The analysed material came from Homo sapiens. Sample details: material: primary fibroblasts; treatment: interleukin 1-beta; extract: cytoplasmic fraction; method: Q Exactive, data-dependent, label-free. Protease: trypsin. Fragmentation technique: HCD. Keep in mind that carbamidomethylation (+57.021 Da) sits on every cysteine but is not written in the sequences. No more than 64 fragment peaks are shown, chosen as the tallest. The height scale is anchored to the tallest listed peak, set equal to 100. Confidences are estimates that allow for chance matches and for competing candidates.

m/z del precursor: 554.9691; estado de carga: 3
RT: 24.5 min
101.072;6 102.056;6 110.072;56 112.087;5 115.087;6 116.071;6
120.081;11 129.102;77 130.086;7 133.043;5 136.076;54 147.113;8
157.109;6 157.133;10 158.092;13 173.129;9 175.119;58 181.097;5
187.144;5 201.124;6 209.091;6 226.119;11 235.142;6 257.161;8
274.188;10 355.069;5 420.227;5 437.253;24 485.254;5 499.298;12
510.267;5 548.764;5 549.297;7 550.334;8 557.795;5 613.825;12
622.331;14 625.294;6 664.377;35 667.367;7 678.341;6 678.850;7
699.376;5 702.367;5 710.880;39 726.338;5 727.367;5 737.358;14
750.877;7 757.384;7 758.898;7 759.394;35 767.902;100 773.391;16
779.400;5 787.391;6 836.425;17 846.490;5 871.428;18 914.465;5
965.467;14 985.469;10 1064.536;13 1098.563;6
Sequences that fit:
* KNSLRVEGDNIYVR (confident, 99%)
Molecular formula: C71H119N23O23 | Theoretical neutral mass: 1661.8849 Da | Error: +0.3 ppm | Species: Homo sapiens | Observed mass: 1661.885 Da | Order not shown by the fragments: L4-R5
Ions assigned: imm. E (102.056), imm. R-NH3 (112.087), imm. Y (136.076), y1-H2O (157.109), y1-NH3 (158.092), internal SL-CO (173.129), y1 (175.119), internal SL (201.124), b2-NH3 (226.119), y2-NH3 (257.161), y2 (274.188), y3-NH3 (420.227), y3 (437.253), prec-NH3^3 (549.297), y4 (550.334), b11^2 (613.825), y5 (664.377), y11^2 (667.367), y12-NH3^2 (702.367), y12^2 (710.880), y13-H2O^2 (758.898), y13-NH3^2 (759.394), y13^2 (767.902), y6 (779.400), y7 (836.425), y8 (965.467), y9 (1064.536)